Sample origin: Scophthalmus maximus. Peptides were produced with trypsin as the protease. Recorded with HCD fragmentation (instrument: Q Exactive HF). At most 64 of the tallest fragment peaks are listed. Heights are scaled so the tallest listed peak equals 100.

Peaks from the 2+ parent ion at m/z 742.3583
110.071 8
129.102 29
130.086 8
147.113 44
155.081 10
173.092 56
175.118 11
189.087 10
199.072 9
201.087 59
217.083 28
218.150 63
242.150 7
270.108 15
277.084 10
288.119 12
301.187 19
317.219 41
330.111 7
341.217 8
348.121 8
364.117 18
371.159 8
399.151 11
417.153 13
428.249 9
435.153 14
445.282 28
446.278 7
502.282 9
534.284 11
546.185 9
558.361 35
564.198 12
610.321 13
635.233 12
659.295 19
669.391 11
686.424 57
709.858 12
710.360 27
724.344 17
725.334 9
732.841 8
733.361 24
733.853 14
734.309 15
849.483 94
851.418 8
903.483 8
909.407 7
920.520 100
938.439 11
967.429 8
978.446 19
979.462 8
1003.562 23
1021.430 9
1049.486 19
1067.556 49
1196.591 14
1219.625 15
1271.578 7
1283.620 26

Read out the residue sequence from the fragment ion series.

A precursor at m/z 742.3583 with charge 2+ means a neutral mass of 1482.702 Da.

y ladder, read from the C-terminal end, beginning with water plus a proton (19.018):
y1 147.113: +128.095 = K
y2 218.150: +71.037 = A
y3 317.219: +99.069 = V
y4 445.282: +128.063 = Q
y5 558.361: +113.079 = L/I
y6 686.424: +128.063 = Q
y7 849.483: +163.059 = Y
y8 920.520: +71.037 = A
y9 1067.556: +147.036 = M(+15.99)
y10 1196.591: +129.035 = E
y11 1283.620: +87.029 = S
From the final y ion to the whole peptide (MH+): 200.09 = tentatively A + E, order unknown

The b-ion series, read from the N-terminus, with a start of 1.007 (one proton):
b2 201.087: +200.080 = tentatively A + E, order unknown
b3 288.119: +87.032 = S
b5 564.198: +276.079 = tentatively E + M(+15.99), order unknown
b6 635.233: +71.035 = A

Sequence with mass gaps: [200.080]SEM[Oxidation]AYQLQVAK. I and L are not distinguished.

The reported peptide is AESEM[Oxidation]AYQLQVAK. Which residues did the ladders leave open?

Gap 200.080 -> AE (200.080)
Its calculated mass is 1482.702 Da, and the precursor gives 1482.702.

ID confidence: almost certain
Matched peaks:
129.102: y1-H2O+
130.086: y1-NH3+
147.113: y1+
173.092: a2+
189.087: int ES-CO
199.072: int ES-H2O
201.087: b2+
217.083: int ES
218.150: y2+
242.150: int QL
270.108: b3-H2O+
277.084: int EM[Oxidation]
288.119: b3+
317.219: y3+
330.111: int EM[Oxidation]A-H2O
341.217: int LQV
348.121: int EM[Oxidation]A
364.117: int SEM[Oxidation]
399.151: b4-H2O+
428.249: y4-NH3+
435.153: int SEM[Oxidation]A
445.282: y4+
502.282: y9-CH4SO++
534.284: y9++
546.185: b5-H2O+
558.361: y5+
564.198: b5+
635.233: b6+
669.391: y6-NH3+
686.424: y6+
710.360: precursor-CH4SO++
733.361: precursor-H2O++
849.483: y7+
920.520: y8+
1003.562: y9-CH4SO+
1021.430: b9-H2O+
1067.556: y9+
1196.591: y10+
1219.625: y11-CH4SO+
1283.620: y11+